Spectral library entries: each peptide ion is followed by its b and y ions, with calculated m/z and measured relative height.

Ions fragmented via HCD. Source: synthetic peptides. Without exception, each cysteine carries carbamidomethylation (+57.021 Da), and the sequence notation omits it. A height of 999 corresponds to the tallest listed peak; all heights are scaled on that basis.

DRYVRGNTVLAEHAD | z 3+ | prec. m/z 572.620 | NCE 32
134.045: 34 "y1", 205.082: 45 "y2", 342.141: 69 "y3", 531.278: 29 "b9 2+", 587.820: 62 "b10 2+"
623.339: 129 "b11 2+", 655.305: 25 "y6", 687.860: 999 "b12 2+", 756.389: 83 "b13 2+"

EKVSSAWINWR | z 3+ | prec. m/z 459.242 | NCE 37
175.119: 355 "y1", 258.145: 76 "b2", 357.213: 73 "b3", 361.198: 201 "y2", 475.241: 999 "y3"
588.325: 815 "y4", 602.314: 77 "b6", 774.405: 176 "y5", 788.394: 32 "b7", 845.442: 8 "y6"

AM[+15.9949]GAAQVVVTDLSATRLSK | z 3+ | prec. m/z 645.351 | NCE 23
147.113: 24 "y1", 219.080: 206 "b2", 276.101: 39 "b3", 347.138: 43 "b4", 418.175: 21 "b5"
546.306: 8 "y10 2+", 595.841: 26 "y11 2+", 675.415: 12 "y6", 694.909: 78 "y13 2+", 744.371: 13 "b8"
758.938: 94 "y14 2+", 762.447: 11 "y7", 794.457: 241 "y15 2+", 829.975: 76 "y16 2+", 858.486: 999 "y17 2+"

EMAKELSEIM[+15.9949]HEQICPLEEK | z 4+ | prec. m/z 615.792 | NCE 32
147.113: 84 "y1", 261.090: 17 "b2", 276.155: 118 "y2", 308.171: 133 "y5 2+", 388.186: 93 "y6 2+"
405.198: 128 "y3", 518.282: 100 "y4", 615.335: 999 "y5", 641.808: 56 "y10 2+", 710.347: 17 "y17 3+"
715.326: 108 "y11 2+", 722.826: 111 "b12 2+", 771.868: 73 "y12 2+", 775.365: 200 "y6", 786.855: 126 "b13 2+"
836.389: 49 "y13 2+", 843.397: 60 "b14 2+", 879.906: 71 "y14 2+", 888.450: 42 "y7", 918.424: 34 "b8"
1145.551: 18 "y9", 1282.610: 17 "y10"

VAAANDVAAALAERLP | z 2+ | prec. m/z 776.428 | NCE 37
116.071: 64 "y1", 171.113: 752 "b2", 229.155: 37 "y2", 242.150: 685 "b3", 313.187: 134 "b4"
385.256: 248 "y3", 427.230: 36 "b5", 514.298: 128 "y4", 542.257: 164 "b6", 585.336: 314 "y5"
641.325: 25 "b7", 698.420: 283 "y6", 712.362: 14 "b8", 769.457: 405 "y7", 840.494: 525 "y8"
911.531: 999 "y9", 1010.599: 376 "y10", 1125.626: 224 "y11", 1239.669: 280 "y12", 1310.706: 125 "y13"
1323.702: 11 "b14", 1381.743: 74 "y14", 1452.781: 12 "y15"

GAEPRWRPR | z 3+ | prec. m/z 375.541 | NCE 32
129.066: 797 "b2", 136.589: 30 "y2 2+", 175.119: 780 "y1", 214.640: 50 "y3 2+", 258.108: 56 "b3"
272.172: 589 "y2", 307.680: 376 "y4 2+", 385.730: 38 "y5 2+", 427.225: 100 "b7 2+", 434.257: 999 "y6 2+"
475.751: 59 "b8 2+", 498.778: 212 "y7 2+", 511.262: 59 "b5", 534.297: 130 "y8 2+", 614.352: 93 "y4"

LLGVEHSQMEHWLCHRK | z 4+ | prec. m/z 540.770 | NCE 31
147.113: 64 "y1", 227.175: 133 "b2", 450.237: 54 "y6 2+", 518.767: 42 "y7 2+", 550.258: 105 "y12 3+"
583.288: 12 "y8 2+", 593.272: 92 "y13 3+", 600.303: 69 "y4", 626.295: 23 "y14 3+", 645.302: 999 "y15 3+"
682.996: 386 "y16 3+", 712.837: 19 "y10 2+", 713.388: 107 "y5", 756.353: 204 "y11 2+", 824.883: 131 "y12 2+"
889.404: 108 "y13 2+", 899.467: 61 "y6"

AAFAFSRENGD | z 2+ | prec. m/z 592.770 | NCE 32
134.045: 56 "y1", 143.081: 155 "b2", 191.066: 62 "y2", 290.150: 502 "b3", 305.109: 20 "y3"
361.187: 114 "b4", 412.680: 32 "y7 2+", 448.199: 14 "y8 2+", 508.255: 9 "b5", 521.733: 27 "y9 2+"
590.253: 88 "y5", 677.285: 470 "y6", 751.389: 18 "b7", 824.353: 999 "y7", 880.431: 27 "b8"
895.390: 791 "y8", 994.474: 33 "b9", 1042.459: 305 "y9", 1051.496: 11 "b10", 1113.496: 23 "y10"

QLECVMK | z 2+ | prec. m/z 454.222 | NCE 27
147.113: 999 "y1", 242.150: 59 "b2", 278.153: 480 "y2", 371.193: 44 "b3", 377.222: 161 "y3"
537.252: 402 "y4", 666.295: 651 "y5", 779.379: 55 "y6"

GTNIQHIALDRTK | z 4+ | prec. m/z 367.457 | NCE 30
147.113: 217 "y1", 159.076: 280 "b2", 202.634: 91 "y3 2+", 248.160: 40 "y2", 273.119: 22 "b3"
316.690: 136 "y5 2+", 318.522: 80 "y8 3+", 352.208: 223 "y6 2+", 398.903: 39 "y10 3+", 404.262: 214 "y3"
408.751: 134 "y7 2+", 477.280: 456 "y8 2+", 519.289: 476 "y4", 541.309: 82 "y9 2+", 597.851: 43 "y10 2+"
632.373: 525 "y5", 703.410: 999 "y6", 705.397: 75 "y12 2+", 816.494: 427 "y7", 948.526: 24 "b9"
953.553: 44 "y8"

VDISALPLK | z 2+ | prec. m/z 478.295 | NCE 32
147.113: 135 "y1", 215.103: 327 "b2", 260.197: 70 "y2", 314.705: 4 "y6 2+", 328.187: 26 "b3"
357.250: 999 "y3", 371.247: 22 "y7 2+", 415.219: 10 "b4", 470.334: 111 "y4", 486.256: 13 "b5"
541.371: 142 "y5", 599.340: 3 "b6", 628.403: 522 "y6", 741.487: 269 "y7", 856.514: 227 "y8"

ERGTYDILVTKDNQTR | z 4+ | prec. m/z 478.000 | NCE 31
175.119: 162 "y1", 276.167: 41 "y2", 286.151: 30 "b2", 321.174: 12 "y8 3+", 343.172: 7 "b3"
358.868: 12 "y9 3+", 361.659: 47 "b6 2+", 381.199: 364 "y6 2+", 418.201: 27 "b7 2+", 431.723: 933 "y7 2+"
444.220: 105 "b4", 474.743: 11 "b8 2+", 481.257: 933 "y8 2+", 518.268: 162 "y4", 537.799: 736 "y9 2+"
594.341: 83 "y10 2+", 607.283: 80 "b5", 633.295: 408 "y5", 651.854: 47 "y11 2+", 722.310: 999 "b6"
761.390: 164 "y6", 835.394: 295 "b7", 862.438: 209 "y7", 948.479: 34 "b8", 961.506: 31 "y8"